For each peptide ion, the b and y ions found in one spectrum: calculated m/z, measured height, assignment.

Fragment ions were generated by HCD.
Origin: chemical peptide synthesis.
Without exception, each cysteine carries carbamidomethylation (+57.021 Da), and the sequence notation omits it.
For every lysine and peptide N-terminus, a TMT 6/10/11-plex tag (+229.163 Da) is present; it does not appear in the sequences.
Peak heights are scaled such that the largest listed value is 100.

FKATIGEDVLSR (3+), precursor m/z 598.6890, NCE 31
Mz 175.119 Int 42 y1 / Mz 367.752 Int 6 b2++ / Mz 375.235 Int 2 y3 / Mz 377.239 Int 5 b1 / Mz 403.270 Int 8 b3++
Mz 453.794 Int 24 b4++ / Mz 474.303 Int 43 y4 / Mz 510.336 Int 17 b5++ / Mz 538.847 Int 7 b6++ / Mz 589.330 Int 9 y5
Mz 603.368 Int 12 b7++ / Mz 660.882 Int 100 b8++ / Mz 709.414 Int 8 y11++ / Mz 710.416 Int 30 b9++ / Mz 766.958 Int 15 b10++
Mz 775.394 Int 12 y7 / Mz 810.474 Int 11 b11++ / Mz 888.479 Int 6 y8 / Mz 989.526 Int 3 y9 / Mz 1060.563 Int 3 y10

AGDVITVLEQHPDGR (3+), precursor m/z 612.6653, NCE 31
Mz 175.119 Int 24 y1 / Mz 232.140 Int 75 y2 / Mz 291.143 Int 17 y5++ / Mz 347.167 Int 4 y3 / Mz 444.220 Int 100 y4
Mz 473.256 Int 32 b3 / Mz 476.236 Int 29 y8++ / Mz 525.770 Int 7 y9++ / Mz 572.324 Int 76 b4 / Mz 581.279 Int 55 y5
Mz 685.408 Int 56 b5 / Mz 696.888 Int 32 b11++ / Mz 709.338 Int 46 y6 / Mz 786.456 Int 63 b6 / Mz 802.928 Int 33 b13++
Mz 838.380 Int 80 y7 / Mz 885.524 Int 58 b7 / Mz 951.464 Int 76 y8 / Mz 998.608 Int 19 b8 / Mz 1050.533 Int 23 y9
Mz 1127.651 Int 31 b9 / Mz 1151.580 Int 23 y10 / Mz 1255.710 Int 33 b10

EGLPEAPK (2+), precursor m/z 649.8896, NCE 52
Mz 359.213 Int 86 b1 / Mz 376.276 Int 32 y1 / Mz 416.234 Int 100 b2 / Mz 473.328 Int 49 y2 / Mz 529.318 Int 32 b3
Mz 544.366 Int 8 y3 / Mz 626.371 Int 3 b4 / Mz 673.408 Int 2 y4 / Mz 755.414 Int 8 b5 / Mz 770.461 Int 3 y5

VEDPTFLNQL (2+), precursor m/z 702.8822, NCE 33
Mz 132.102 Int 3 y1 / Mz 260.160 Int 17 y2 / Mz 329.239 Int 9 b1 / Mz 374.203 Int 13 y3 / Mz 573.308 Int 91 b3
Mz 670.361 Int 6 b4 / Mz 771.409 Int 67 b5 / Mz 918.477 Int 100 b6 / Mz 1031.561 Int 43 b7 / Mz 1145.604 Int 19 b8

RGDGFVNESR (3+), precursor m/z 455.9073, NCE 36
Mz 175.119 Int 92 y1 / Mz 193.639 Int 6 b1++ / Mz 262.151 Int 38 y2 / Mz 279.664 Int 100 b3++ / Mz 308.174 Int 12 b4++
Mz 381.708 Int 19 b5++ / Mz 386.271 Int 19 b1 / Mz 391.194 Int 9 y3 / Mz 431.243 Int 18 b6++ / Mz 488.264 Int 39 b7++
Mz 505.237 Int 46 y4 / Mz 552.785 Int 21 b8++ / Mz 596.301 Int 12 b9++ / Mz 604.305 Int 32 y5 / Mz 615.341 Int 11 b4
Mz 751.373 Int 5 y6 / Mz 762.410 Int 12 b5 / Mz 808.395 Int 35 y7

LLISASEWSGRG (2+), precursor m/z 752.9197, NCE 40
Mz 232.140 Int 5 y2 / Mz 289.162 Int 7 y3 / Mz 343.254 Int 100 b1 / Mz 376.194 Int 6 y4 / Mz 456.338 Int 69 b2
Mz 562.273 Int 34 y5 / Mz 569.422 Int 28 b3 / Mz 656.454 Int 19 b4 / Mz 691.316 Int 5 y6 / Mz 715.404 Int 5 b11++
Mz 727.492 Int 12 b5 / Mz 778.348 Int 10 y7 / Mz 814.524 Int 16 b6 / Mz 849.385 Int 9 y8 / Mz 936.417 Int 41 y9
Mz 943.566 Int 26 b7 / Mz 1049.501 Int 30 y10 / Mz 1162.585 Int 37 y11

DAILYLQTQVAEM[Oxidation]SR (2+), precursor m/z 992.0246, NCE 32
Mz 175.119 Int 16 y1 / Mz 262.151 Int 8 y2 / Mz 345.197 Int 53 b1 / Mz 409.186 Int 8 y3 / Mz 416.234 Int 63 b2
Mz 529.318 Int 100 b3 / Mz 538.229 Int 4 y4 / Mz 609.266 Int 7 y5 / Mz 642.402 Int 88 b4 / Mz 708.334 Int 6 y6
Mz 805.466 Int 63 b5 / Mz 836.393 Int 5 y7 / Mz 918.550 Int 42 b6 / Mz 937.441 Int 13 y8 / Mz 1046.608 Int 22 b7
Mz 1065.499 Int 18 y9 / Mz 1147.656 Int 9 b8 / Mz 1178.583 Int 19 y10 / Mz 1275.715 Int 9 b9 / Mz 1341.647 Int 23 y11
Mz 1374.783 Int 12 b10 / Mz 1445.820 Int 7 b11 / Mz 1454.731 Int 17 y12 / Mz 1567.815 Int 6 y13 / Mz 1574.863 Int 19 b12
Mz 1638.852 Int 3 y14

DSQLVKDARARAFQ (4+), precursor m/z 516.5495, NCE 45
Mz 147.076 Int 28 y1 / Mz 294.145 Int 7 y2 / Mz 345.197 Int 24 b1 / Mz 374.714 Int 2 y6++ / Mz 410.233 Int 100 y7++
Mz 431.253 Int 3 y9+++ / Mz 432.229 Int 14 b2 / Mz 491.293 Int 2 b9+++ / Mz 514.972 Int 1 b10+++ / Mz 521.283 Int 2 y4
Mz 544.656 Int 1 y12+++ / Mz 560.288 Int 32 b3 / Mz 565.353 Int 5 b6++ / Mz 573.667 Int 2 y13+++ / Mz 592.320 Int 9 y5
Mz 622.866 Int 32 b7++ / Mz 646.375 Int 2 y9++ / Mz 658.385 Int 2 b8++ / Mz 673.372 Int 16 b4 / Mz 772.440 Int 7 b5
Mz 819.458 Int 1 y7

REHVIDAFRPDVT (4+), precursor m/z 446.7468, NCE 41
Mz 110.071 Int 29 Imm-H / Mz 120.066 Int 88 y1 / Mz 193.639 Int 8 b1++ / Mz 258.161 Int 16 b2++ / Mz 326.690 Int 51 b3++
Mz 327.189 Int 17 b6+++ / Mz 376.224 Int 30 b4++ / Mz 386.271 Int 5 b1 / Mz 432.766 Int 13 b5++ / Mz 451.924 Int 15 b9+++
Mz 484.275 Int 5 b10+++ / Mz 490.280 Int 100 b6++ / Mz 515.314 Int 21 b2 / Mz 517.269 Int 10 y9++ / Mz 522.618 Int 94 b11+++
Mz 525.798 Int 30 b7++ / Mz 599.333 Int 8 b8++ / Mz 652.373 Int 9 b3 / Mz 751.441 Int 3 b4 / Mz 979.552 Int 3 b6

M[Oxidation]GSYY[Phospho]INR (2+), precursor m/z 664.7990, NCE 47
Mz 175.119 Int 100 y1 / Mz 289.162 Int 21 y2 / Mz 377.206 Int 3 b1 / Mz 402.246 Int 9 y3 / Mz 434.227 Int 1 b2
Mz 521.259 Int 5 b3 / Mz 645.276 Int 4 y4 / Mz 684.322 Int 5 b4 / Mz 808.339 Int 7 y5 / Mz 895.371 Int 3 y6
Mz 952.392 Int 12 y7

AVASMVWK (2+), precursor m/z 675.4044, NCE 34
Mz 301.207 Int 90 b1 / Mz 376.276 Int 66 y1 / Mz 400.276 Int 72 b2 / Mz 471.313 Int 57 b3 / Mz 558.345 Int 48 b4
Mz 562.355 Int 100 y2 / Mz 661.423 Int 54 y3 / Mz 689.385 Int 73 b5 / Mz 788.454 Int 95 b6 / Mz 792.464 Int 29 y4
Mz 879.496 Int 52 y5 / Mz 950.533 Int 76 y6 / Mz 974.533 Int 25 b7 / Mz 1049.602 Int 43 y7